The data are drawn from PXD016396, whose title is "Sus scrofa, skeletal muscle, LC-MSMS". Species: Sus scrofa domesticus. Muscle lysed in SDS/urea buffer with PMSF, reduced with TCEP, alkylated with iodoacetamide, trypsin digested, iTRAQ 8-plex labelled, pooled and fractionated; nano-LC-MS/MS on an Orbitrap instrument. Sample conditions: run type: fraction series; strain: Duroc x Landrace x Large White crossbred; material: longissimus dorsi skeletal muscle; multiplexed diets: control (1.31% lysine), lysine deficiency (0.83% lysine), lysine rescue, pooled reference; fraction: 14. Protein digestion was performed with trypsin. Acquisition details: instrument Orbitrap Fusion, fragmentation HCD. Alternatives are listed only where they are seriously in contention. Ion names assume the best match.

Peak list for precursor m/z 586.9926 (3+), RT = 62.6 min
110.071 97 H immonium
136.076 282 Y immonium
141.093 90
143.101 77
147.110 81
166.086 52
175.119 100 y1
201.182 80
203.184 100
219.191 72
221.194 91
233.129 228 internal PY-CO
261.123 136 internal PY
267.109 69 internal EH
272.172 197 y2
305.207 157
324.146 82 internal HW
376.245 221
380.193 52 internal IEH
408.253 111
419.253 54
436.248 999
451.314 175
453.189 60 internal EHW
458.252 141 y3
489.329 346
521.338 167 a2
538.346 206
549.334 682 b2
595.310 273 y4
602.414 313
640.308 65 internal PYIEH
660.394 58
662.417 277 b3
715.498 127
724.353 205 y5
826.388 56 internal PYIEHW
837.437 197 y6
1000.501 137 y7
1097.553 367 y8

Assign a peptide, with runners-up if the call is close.
(itraq8)-MLIPYIEHWPR
Confidence: very strong

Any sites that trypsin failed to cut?
There are none.

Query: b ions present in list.
b2 and b3.

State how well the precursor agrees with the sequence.
With a calculated m/z of 586.9937, the error comes to -1.9 ppm.

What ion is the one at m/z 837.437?
The m/z 837.437 peak is y6, meaning the last 6 residues (IEHWPR), charge 1+.